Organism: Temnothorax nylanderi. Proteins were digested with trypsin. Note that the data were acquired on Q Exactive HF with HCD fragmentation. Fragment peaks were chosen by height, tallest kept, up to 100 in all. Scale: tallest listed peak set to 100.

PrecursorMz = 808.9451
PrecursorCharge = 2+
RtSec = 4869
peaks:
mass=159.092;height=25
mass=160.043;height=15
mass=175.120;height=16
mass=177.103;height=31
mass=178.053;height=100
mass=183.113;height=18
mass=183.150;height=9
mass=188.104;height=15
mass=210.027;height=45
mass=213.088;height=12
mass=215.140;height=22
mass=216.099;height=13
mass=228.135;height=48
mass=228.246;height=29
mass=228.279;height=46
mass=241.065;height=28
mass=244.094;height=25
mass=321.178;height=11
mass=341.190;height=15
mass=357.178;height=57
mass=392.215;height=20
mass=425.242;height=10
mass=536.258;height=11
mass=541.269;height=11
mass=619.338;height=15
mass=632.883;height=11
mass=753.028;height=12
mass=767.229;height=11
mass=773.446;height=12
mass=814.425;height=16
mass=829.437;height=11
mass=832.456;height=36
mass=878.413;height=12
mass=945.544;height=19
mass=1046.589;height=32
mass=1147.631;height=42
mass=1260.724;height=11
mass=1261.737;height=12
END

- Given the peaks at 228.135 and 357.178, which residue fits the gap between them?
  With a residue mass of 129.043, glutamate (E) matches the gap of 129.043.

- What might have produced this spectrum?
  INELTTINVNIASSK - confident, 99%

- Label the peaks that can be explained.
  357.178 [b3]; 228.135 [b2]; 1147.631 [y11]; 832.456 [y8]; 1046.589 [y10]; 392.215 [y4]; 945.544 [y9]; 619.338 [y6]; 1261.737 [y12 M+1]; 1260.724 [y12]; 321.178 [y3]